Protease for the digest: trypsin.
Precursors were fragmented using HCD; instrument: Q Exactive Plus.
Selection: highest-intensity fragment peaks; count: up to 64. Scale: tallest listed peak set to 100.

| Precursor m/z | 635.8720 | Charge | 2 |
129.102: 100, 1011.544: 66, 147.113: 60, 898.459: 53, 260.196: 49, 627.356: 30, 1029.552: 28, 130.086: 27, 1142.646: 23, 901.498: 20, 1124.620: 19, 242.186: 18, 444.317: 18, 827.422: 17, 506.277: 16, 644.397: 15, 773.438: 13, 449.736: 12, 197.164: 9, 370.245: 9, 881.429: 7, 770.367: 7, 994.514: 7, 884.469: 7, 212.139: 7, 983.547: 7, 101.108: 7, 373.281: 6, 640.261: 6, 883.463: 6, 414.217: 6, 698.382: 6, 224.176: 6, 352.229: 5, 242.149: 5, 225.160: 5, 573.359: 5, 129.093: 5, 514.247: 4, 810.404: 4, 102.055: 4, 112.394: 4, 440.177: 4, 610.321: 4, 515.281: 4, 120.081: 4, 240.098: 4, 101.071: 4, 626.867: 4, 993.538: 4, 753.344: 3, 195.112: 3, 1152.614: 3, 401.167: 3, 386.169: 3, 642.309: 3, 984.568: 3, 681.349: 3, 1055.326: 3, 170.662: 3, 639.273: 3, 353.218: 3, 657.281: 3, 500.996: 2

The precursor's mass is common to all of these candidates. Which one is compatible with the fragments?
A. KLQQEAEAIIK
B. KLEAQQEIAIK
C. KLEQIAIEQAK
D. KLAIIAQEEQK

Answer: A, KLQQEAEAIIK. Totals of matched b and y ions: 21 for A, 14 for B, 6 for C and 6 for D.

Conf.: very high
Fragment annotation:
147.113: y1
260.196: y2
373.281: y3
444.317: y4
573.359: y5
644.397: y6
773.438: y7
901.498: y8
1029.552: y9
515.281: y9++
1142.646: y10
242.186: b2
370.245: b3
698.382: b6
827.422: b7
414.217: b7++
898.459: b8
449.736: b8++
1011.544: b9
506.277: b9++
1124.620: b10
129.102: y1-H2O
130.086: y1-NH3
884.469: y8-NH3
224.176: b2-H2O
225.160: b2-NH3
353.218: b3-NH3
610.321: b5-NH3
681.349: b6-NH3
810.404: b7-NH3
881.429: b8-NH3
993.538: b9-H2O
994.514: b9-NH3
101.108: a1
983.547: a9
626.867: precursor-H2O++
242.149: int. LQ
386.169: int. QQE
401.167: int. EAEA
101.071: immonium Q
102.055: immonium E